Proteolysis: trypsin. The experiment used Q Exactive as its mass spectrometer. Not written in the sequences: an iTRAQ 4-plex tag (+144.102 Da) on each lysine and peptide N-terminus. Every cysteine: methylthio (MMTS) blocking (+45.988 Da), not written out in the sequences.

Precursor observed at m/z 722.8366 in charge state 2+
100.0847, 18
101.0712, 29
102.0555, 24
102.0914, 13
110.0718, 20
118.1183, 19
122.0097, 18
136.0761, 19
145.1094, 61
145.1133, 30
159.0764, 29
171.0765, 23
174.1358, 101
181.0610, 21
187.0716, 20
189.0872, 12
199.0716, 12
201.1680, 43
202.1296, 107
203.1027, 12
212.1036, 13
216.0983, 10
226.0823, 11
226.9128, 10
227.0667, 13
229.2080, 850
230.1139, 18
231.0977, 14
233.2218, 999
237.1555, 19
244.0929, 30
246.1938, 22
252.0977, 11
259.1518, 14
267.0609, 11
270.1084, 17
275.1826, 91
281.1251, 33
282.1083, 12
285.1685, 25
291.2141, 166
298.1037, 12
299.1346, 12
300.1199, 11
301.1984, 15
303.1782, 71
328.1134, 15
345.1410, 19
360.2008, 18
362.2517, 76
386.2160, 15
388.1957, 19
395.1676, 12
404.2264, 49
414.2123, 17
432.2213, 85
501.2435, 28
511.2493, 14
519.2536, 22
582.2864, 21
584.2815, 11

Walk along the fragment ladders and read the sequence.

With m/z 722.8366 and charge 2+, the precursor has a neutral mass of 1443.659 Da.

y series (read from the C-terminus; start 19.018, water plus a proton):
y1 291.2141: +272.1963 = K(+144.10)
y2 362.2517: +71.0376 = A
y3 511.2493: +148.9976 = C(+45.99)
y4 582.2864: +71.0371 = A
Whole peptide (MH+) minus the last y ion: 862.38 = unidentified residues

b series read N-terminus first; origin at a proton (1.007):
b1 202.1296: +201.1223 = G with the terminal +144.10
b2 303.1782: +101.0486 = T
b3 432.2213: +129.0431 = E
b4 519.2536: +87.0323 = S

Between the cleavages of b 519.2536 and y 582.2864, by the precursor mass: 344.13 = unidentified residues

These singly charged ions give only part of the sequence: GTES{344.13}ACAK.

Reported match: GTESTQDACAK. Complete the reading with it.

344.13: TQD, 344.133 by calculation
The peptide's calculated mass is 1443.658 Da.

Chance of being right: 99%
Matched peaks: Q immonium = 101.0712, E immonium = 102.0555, whole tag = 145.1094, a1 = 174.1358, b1 = 202.1296, a2 = 275.1826, b2-H2O = 285.1685, y1 = 291.2141, b2 = 303.1782, internal-TQD = 345.1410, y2 = 362.2517, a3 = 404.2264, b3-H2O = 414.2123, b3 = 432.2213, b4-H2O = 501.2435, y3 = 511.2493, b4 = 519.2536, y4 = 582.2864